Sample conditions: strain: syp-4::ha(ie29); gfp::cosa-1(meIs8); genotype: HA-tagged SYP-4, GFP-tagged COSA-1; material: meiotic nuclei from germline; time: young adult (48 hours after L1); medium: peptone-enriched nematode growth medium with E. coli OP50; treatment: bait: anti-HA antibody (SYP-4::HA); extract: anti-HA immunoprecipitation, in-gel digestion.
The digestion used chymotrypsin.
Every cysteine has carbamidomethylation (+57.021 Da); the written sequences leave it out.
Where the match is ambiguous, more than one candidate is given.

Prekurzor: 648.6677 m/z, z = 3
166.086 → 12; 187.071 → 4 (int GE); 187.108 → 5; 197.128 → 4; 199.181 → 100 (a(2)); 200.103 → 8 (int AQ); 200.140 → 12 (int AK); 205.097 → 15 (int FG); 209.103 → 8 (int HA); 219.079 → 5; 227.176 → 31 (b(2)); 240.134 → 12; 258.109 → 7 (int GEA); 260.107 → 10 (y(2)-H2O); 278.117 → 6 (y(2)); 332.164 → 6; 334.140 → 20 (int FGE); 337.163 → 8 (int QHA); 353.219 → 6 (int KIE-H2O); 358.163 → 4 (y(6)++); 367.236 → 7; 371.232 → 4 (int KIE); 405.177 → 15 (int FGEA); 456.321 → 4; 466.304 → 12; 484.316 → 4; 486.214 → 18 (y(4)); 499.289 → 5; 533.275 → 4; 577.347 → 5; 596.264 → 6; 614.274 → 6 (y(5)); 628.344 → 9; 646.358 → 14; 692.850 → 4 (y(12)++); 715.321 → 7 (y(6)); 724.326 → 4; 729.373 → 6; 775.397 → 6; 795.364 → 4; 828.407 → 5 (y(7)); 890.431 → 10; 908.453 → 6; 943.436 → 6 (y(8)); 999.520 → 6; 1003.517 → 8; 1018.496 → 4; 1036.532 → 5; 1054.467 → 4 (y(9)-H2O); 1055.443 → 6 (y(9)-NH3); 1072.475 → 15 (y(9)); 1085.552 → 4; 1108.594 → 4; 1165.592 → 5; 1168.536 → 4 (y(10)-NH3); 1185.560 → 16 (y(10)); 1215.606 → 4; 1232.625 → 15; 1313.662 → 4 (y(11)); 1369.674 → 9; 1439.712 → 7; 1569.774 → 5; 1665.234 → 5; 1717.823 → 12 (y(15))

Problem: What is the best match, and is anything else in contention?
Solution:
- IIFGEAKIEDLTQHAQM, 99%

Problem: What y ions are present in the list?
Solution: y2, y4, y5, y6, y7, y8, y9, y10, y11, y12 and y15.

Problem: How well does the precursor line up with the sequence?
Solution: With a calculated m/z of 648.6680, the error comes to -0.5 ppm.